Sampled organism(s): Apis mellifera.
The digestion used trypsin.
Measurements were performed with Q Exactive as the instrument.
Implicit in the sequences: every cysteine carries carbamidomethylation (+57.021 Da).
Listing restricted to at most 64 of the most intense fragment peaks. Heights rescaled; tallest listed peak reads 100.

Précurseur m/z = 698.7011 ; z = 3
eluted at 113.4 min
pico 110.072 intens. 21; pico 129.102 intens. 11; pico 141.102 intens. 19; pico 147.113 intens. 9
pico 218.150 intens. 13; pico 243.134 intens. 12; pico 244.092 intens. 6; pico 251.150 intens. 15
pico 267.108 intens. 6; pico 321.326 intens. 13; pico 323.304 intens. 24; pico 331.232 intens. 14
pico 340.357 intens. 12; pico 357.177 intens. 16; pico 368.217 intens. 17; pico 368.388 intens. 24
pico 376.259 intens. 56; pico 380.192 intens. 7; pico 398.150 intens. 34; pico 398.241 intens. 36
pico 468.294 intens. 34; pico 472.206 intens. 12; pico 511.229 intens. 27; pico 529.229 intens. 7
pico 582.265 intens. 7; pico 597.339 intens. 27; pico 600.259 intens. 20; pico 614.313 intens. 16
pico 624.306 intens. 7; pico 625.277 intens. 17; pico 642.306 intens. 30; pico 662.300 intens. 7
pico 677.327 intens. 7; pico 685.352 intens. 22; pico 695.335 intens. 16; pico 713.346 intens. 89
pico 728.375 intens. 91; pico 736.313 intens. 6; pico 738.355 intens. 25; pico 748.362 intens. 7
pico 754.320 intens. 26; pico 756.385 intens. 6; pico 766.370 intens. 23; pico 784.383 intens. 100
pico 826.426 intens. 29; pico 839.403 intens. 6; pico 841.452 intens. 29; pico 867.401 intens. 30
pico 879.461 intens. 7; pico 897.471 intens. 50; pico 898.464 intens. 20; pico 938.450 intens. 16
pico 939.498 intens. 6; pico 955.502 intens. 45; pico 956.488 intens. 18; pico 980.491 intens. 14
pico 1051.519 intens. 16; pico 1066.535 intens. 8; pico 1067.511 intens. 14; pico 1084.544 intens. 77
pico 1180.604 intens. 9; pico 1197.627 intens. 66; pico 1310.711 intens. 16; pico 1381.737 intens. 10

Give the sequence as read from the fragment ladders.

Precursor m/z 698.7011, charge 3+, neutral mass 2093.081 Da.

y series, read from the C-terminus, beginning at water plus a proton (19.018):
y1 147.113: +128.095 = K
y2 218.150: +71.037 = A
y3 331.232: +113.082 = L/I
y4 468.294: +137.062 = H
y5 597.339: +129.045 = E
y6 728.375: +131.036 = M
y7 841.452: +113.077 = L/I
y8 955.502: +114.050 = N
y9 1084.544: +129.042 = E
y10 1197.627: +113.083 = L/I
y11 1310.711: +113.084 = L/I
y12 1381.737: +71.026 = A
Whole peptide (MH+) minus the last y ion: 712.35 = a stretch that the mass alone does not identify

Stepping through the b ions from the N-terminus, beginning from a proton (1.007):
b? 600.259: +599.252 = a stretch that the mass alone does not identify
b? 713.346: +113.087 = L/I
b? 784.383: +71.037 = A
b? 897.471: +113.088 = L/I

Together the steps give <599.252>LALLENLMEHLAK, with each open stretch written as its mass. Mass does not tell L from I, so L stands for either.

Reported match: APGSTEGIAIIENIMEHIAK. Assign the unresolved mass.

599.252 Da is APGSTEG, whose residues add up to 599.255.
The peptide's calculated mass is 2093.083 Da.

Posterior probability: 95%
Peak assignments:
imm. H	110.07
y1-H2O	129.10
a2	141.10
y1	147.11
y2	218.15
internal-IE	243.13
internal-EN	244.09
internal-HI	251.15
internal-EH	267.11
y3	331.23
internal-IEN	357.18
internal-EHI	380.19
internal-MEH	398.15
y4	468.29
internal-PGSTE	472.21
internal-IMEH	511.23
internal-PGSTEG	529.23
y5	597.34
b7	600.26
a8	685.35
b8-H2O	695.34
b8	713.35
y6	728.38
a9	756.39
b9-H2O	766.37
b9	784.38
y7	841.45
b10-H2O	879.46
b10	897.47
y8	955.50
y9-H2O	1066.54
y9-NH3	1067.51
y9	1084.54
y10-NH3	1180.60
y10	1197.63
y11	1310.71
y12	1381.74